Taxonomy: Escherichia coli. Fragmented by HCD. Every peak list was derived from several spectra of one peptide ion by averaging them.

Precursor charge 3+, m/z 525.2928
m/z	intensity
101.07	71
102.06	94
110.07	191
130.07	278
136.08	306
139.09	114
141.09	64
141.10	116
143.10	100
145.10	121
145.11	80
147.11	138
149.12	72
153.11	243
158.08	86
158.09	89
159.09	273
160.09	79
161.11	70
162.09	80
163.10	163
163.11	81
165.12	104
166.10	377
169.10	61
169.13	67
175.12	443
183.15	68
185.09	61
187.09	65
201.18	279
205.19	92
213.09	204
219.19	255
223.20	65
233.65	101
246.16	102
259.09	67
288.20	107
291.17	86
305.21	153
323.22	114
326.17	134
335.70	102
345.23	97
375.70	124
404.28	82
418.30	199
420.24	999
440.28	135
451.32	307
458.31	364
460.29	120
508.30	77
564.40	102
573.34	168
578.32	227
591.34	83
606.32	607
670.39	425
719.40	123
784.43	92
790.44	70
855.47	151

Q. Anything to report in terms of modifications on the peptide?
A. Yes, as follows: an iTRAQ 8-plex tag on the N-terminus.

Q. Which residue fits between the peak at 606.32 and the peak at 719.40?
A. The gap comes to 113.08. The residue that fits is leucine or isoleucine (L/I), residue mass 113.08.

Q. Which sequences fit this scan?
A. (+304.21)-DWIANPDLVAR
Reliability: 99%
Could also be: n/a

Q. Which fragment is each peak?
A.
m/z 420.24: b1
m/z 606.32: b2
m/z 175.12: y1
m/z 670.39: y6
m/z 458.31: y4
m/z 159.09: W immonium
m/z 578.32: a2
m/z 213.09: PD internal
m/z 573.34: y5
m/z 305.21: tag ion
m/z 855.47: y8
m/z 326.17: PDL internal
m/z 719.40: b3
m/z 335.70: y6++
m/z 246.16: y2
m/z 345.23: y3
m/z 784.43: y7
m/z 158.09: y1-NH3
m/z 790.44: b4
m/z 185.09: PD-CO internal

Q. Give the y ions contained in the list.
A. y1, y2, y3, y4, y5, y6, y7 and y8.

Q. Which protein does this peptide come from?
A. N-ethylmaleimide reductase (nemA, P77258), residues 326 to 336.